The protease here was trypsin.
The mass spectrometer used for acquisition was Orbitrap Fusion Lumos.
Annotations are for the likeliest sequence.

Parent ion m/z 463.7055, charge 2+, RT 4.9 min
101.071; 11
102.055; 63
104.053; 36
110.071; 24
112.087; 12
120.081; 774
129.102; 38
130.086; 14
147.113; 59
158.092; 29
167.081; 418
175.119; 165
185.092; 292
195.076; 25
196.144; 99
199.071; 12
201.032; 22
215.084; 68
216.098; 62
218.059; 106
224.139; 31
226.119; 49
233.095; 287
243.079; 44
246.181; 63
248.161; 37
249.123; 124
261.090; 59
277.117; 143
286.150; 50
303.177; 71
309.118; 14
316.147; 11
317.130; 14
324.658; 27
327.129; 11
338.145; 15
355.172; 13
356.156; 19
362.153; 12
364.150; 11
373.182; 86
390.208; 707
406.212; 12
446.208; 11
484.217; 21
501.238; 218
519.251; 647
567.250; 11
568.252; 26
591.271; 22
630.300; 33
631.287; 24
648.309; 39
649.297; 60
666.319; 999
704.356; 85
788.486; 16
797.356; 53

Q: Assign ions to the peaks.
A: 175.119: y1+, 303.177: y2+, 390.208: y3+, 519.251: y4+, 666.319: y5+, 797.356: y6+, 261.090: b2+, 158.092: y1-NH3+, 286.150: y2-NH3+, 373.182: y3-NH3+, 501.238: y4-H2O+, 648.309: y5-H2O+, 649.297: y5-NH3+, 324.658: y5-H2O++, 243.079: b2-H2O+, 102.055: a1+, 233.095: a2+, 216.098: SQ internal, 249.123: FE-CO internal, 277.117: FE internal, 364.150: FES internal, 101.071: imm Q, 104.053: imm M, 112.087: imm R-NH3, 120.081: imm F

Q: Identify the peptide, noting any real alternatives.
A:
1) EMFESQR (prob. 99%)

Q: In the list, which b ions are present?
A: b2.

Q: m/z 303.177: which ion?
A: Ion: y2+. m/z: 303.177. Corresponds to the last 2 residues (QR), charge 1+.